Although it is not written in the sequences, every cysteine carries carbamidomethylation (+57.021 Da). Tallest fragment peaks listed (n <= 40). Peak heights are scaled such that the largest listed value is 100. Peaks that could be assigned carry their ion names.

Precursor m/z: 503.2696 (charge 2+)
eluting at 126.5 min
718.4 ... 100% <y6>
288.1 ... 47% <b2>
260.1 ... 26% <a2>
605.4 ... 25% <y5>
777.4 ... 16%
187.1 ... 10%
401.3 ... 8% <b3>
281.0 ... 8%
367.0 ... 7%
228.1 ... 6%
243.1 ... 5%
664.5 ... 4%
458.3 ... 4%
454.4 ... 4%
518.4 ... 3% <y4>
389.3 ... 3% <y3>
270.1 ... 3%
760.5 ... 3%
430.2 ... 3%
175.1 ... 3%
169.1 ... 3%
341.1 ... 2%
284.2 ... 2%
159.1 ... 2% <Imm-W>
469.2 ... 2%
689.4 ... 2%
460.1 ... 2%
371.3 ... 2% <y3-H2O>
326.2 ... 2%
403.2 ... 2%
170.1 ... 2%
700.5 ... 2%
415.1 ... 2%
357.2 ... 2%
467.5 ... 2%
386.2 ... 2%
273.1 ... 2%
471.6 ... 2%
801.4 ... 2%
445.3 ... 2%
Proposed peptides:
1. TWLSEIEK (prob. 75%)

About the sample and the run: The specimen is from Leishmania donovani. Deep proteome profiling of Leishmania donovani HU3 promastigotes used for proteogenomic re-annotation of the genome, including new protein-coding genes, N-terminal extensions and post-translational modifications. A single cultured sample was digested by different procedures (S-Trap or in-gel, trypsin or chymotrypsin) and analysed by LC-MS/MS; there are no experimental groups. Protein cleavage by trypsin. Source instrument: LTQ Orbitrap Velos. Low-resolution MS/MS; allow 0.5 m/z on fragment masses.